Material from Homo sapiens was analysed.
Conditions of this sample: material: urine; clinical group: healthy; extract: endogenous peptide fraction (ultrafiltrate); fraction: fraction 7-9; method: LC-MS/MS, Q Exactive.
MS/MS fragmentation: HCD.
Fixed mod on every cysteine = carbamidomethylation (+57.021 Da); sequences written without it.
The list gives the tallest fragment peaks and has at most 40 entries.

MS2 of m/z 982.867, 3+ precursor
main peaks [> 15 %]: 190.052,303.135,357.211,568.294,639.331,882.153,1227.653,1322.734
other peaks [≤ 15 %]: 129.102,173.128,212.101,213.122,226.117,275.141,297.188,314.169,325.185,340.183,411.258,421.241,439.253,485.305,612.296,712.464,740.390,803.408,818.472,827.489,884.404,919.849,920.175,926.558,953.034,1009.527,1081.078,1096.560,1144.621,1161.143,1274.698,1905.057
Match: [Acetyl]-M[Oxidation]IPGGLSEAKPATPEIQEIVDKVKPQL
Posterior probability: 90%
Chemical formula: C131H220N32O42S; Monoisotopic mass: 2945.5784 Da; Species: Homo sapiens; Neutral mass: 2945.579 Da; Order not fixed by the main ion series: P3-K10, P11-T13, P14-I19, K22-V23, P25-L27
Labelled peaks: y3 357.211 | y4 485.305 | y6 712.464 | y7 827.489 | y8 926.558 | y14++ 818.472 | y17 1905.057 | y17++ 953.034 | y25++ 1322.734 | y25+++ 882.153 | y26+++ 919.849 | b1 190.052 | b2 303.135 | y3-NH3 340.183 | a2 275.141 | PGG internal 212.101 | PQ internal 226.117 | AKP internal 297.188 | IPGG internal 325.185 | y26+++ iso1 920.175